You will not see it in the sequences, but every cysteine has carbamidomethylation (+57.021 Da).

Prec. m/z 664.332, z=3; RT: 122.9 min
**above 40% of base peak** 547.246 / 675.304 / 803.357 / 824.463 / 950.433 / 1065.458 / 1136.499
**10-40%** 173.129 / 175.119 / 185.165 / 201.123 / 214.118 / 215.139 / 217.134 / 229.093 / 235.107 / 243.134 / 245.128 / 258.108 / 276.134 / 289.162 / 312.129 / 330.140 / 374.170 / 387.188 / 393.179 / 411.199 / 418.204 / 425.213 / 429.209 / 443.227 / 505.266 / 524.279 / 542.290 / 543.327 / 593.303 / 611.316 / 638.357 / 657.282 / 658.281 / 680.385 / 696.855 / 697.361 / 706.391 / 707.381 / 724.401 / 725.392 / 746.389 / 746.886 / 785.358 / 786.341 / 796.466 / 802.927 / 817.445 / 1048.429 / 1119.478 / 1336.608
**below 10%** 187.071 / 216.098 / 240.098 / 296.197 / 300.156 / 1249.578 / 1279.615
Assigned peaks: 175.119 (y1 +R), 289.162 (y2 +N), 418.204 (y3 +E), 547.246 (y4 +E), 675.304 (y5 +Q), 803.357 (y6 +Q), 950.433 (y7 +F), 1065.458 (y8 +D), 1136.499 (y9 +A), 1249.578 (y10 +L), 1336.608 (y11 +S), 214.118 (b2 +VN), 429.209 (b4 +NT), 542.290 (b5 +L), 658.281 (y5-NH3), 785.358 (y6-H2O), 786.341 (y6-NH3), 393.179 (y6-H2O(2+)), 1048.429 (y8-NH3), 1119.478 (y9-NH3), 411.199 (b4-H2O), 524.279 (b5-H2O), 724.401 (b7-H2O), 173.129 (internal IS-CO), 187.071 (internal AD), 201.123 (internal IS), 215.139 (internal TL), 216.098 (internal NT), 229.093 (internal NN), 276.134 (internal FQ), 300.156 (internal LAD), 312.129 (internal NNT-H2O), 330.140 (internal NNT), 387.188 (internal SLAD), 443.227 (internal NNTL)
Rank 1: VNNTLISLADFQQEENR - high, 99%
Mods: none; Elemental formula: C84H135N25O31; Share of listed intensity explained: 65%; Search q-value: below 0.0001; From protein: Uncharacterized protein (Bd2456, Q6MKE2); Taxon: Bdellovibrio bacteriovorus
Likely also present: QEILGEPNGILVIEDFAHHPTAVR/4 at m/z 664.60, with 258.108 (b2), 543.327 (y5), 680.385 (y6), 817.445 (y7), 1279.615 (y11)

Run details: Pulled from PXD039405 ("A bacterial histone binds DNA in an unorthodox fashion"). Conditions of this sample: organism: Bdellovibrio bacteriovorus; material: cells; extract: whole cell extract; method: Q Exactive, HCD, 120 min gradient. The protease used was trypsin. Fragmentation by HCD.